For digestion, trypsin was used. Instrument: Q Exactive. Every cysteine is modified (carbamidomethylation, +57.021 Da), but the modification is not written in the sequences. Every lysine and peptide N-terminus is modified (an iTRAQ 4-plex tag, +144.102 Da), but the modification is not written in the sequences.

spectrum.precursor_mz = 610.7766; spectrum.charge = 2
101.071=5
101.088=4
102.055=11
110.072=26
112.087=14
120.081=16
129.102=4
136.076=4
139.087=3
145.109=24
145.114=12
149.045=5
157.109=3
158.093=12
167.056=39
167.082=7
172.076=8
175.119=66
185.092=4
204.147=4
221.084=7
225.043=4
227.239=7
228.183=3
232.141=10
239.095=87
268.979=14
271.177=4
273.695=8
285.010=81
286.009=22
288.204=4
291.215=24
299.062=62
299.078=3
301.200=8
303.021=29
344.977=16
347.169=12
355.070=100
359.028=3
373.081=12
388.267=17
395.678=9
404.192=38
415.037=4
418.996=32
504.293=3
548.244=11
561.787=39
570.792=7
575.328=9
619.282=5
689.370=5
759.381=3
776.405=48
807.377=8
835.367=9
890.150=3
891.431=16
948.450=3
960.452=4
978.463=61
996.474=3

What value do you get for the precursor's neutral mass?
The neutral mass is 1219.539 Da, from (m/z − 1.00728) × 2.

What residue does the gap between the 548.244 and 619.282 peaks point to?
Taking the difference yields 71.038, in agreement with alanine (A), residue mass 71.037.

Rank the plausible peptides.
SDSNAS(+79.97)FLR, probability 99%

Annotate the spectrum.
y1 175.119
y7-98 776.405
parent-98^2+ 561.787
whole tag 145.109
y8-98 891.431
Imm-F 120.081
Imm-R-17 112.087
b2 347.169
y1-17 158.093
b4 548.244
b1 232.141
y5-98 575.328
b7-98 835.367
y6-98 689.370
b5 619.282
y2 288.204
y2-17 271.177
a1 204.147
y4-98 504.293
b8-98 948.450
y1-18 157.109